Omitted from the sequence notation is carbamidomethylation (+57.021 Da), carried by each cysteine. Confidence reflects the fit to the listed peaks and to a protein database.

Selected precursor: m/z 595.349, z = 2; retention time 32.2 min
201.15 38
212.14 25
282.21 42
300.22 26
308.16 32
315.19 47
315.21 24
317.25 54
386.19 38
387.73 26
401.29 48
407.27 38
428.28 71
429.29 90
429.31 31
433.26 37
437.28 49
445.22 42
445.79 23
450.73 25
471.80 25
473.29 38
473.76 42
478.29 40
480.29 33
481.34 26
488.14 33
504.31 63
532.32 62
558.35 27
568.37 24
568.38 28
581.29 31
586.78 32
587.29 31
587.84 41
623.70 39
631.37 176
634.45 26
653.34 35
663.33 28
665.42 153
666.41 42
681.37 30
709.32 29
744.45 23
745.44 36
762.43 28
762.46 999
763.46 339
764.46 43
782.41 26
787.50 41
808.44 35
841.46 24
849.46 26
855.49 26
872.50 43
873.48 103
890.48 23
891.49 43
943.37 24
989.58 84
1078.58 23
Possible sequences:
1. ISVQPPSLHVL (99%)
Cleavages seen: 6 of 10
Protein match: Guanylate kinase (GUK1, Q16774)
Protein's organism: Homo sapiens
Precursor neutral mass: 1188.683 Da
Matched peaks: 568.38 y5 | 665.42 y6 | 762.46 y7 | 890.48 y8 | 989.58 y9 | 201.15 b2 | 300.22 b3 | 428.28 b4 | 709.32 b7 | 744.45 y7-H2O | 872.50 y8-H2O | 873.48 y8-NH3 | 282.21 b3-H2O | 666.41 y6 13C | 763.46 y7 13C

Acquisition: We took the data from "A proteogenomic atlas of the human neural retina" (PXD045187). The sample was prepared from Homo sapiens. Sample details: material: neural retina; clinical group: healthy (no visual impairment). The digesting enzyme was chymotrypsin. Instrument | timsTOF Pro 2. Low-resolution MS/MS; allow 0.5 m/z on fragment masses.